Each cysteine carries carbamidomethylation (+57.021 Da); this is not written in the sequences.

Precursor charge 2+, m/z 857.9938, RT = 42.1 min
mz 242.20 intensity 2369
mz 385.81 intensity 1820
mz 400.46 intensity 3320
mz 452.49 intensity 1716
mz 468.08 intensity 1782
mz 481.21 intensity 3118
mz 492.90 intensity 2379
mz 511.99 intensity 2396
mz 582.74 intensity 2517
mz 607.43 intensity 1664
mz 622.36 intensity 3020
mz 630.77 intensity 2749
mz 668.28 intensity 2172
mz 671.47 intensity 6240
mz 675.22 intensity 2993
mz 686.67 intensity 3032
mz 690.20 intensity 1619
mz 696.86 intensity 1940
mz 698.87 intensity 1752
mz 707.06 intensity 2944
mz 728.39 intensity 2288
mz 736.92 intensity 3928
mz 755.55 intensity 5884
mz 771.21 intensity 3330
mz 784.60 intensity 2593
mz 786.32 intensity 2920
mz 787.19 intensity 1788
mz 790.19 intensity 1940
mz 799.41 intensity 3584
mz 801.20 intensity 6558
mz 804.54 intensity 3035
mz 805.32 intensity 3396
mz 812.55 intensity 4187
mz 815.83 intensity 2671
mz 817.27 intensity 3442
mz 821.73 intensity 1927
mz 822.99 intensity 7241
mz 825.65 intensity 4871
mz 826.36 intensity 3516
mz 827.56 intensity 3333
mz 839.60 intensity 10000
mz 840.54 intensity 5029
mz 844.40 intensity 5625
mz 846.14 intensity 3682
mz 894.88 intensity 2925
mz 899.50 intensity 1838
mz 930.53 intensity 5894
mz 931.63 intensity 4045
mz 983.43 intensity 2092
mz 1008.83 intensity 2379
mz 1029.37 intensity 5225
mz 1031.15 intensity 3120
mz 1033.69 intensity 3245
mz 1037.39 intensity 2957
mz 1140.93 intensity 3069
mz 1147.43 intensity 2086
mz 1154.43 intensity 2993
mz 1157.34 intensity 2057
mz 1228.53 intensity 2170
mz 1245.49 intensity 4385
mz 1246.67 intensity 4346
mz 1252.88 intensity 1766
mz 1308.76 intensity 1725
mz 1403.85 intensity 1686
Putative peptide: IEKVTDVLKEGQEVK
Estimated confidence: 0.99
Modified residues: none | Bonds covered: 6 of 14
Fragment matches: 668.28 is b6-18; 736.92 is y13(2+); 801.20 is y14(2+); 817.27 is y7; 930.53 is y8; 931.63 is y8 isotope; 1029.37 is y9; 1228.53 is y11-17; 1245.49 is y11

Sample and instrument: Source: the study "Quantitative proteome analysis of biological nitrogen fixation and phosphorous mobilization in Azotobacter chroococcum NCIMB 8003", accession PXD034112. Conditions of this sample: organism: Azotobacter chroococcum; strain: NCIMB 8003; material: cells. Enzyme: trypsin. These are CID spectra acquired on Orbitrap Fusion. Low-resolution MS/MS; allow 0.5 m/z on fragment masses.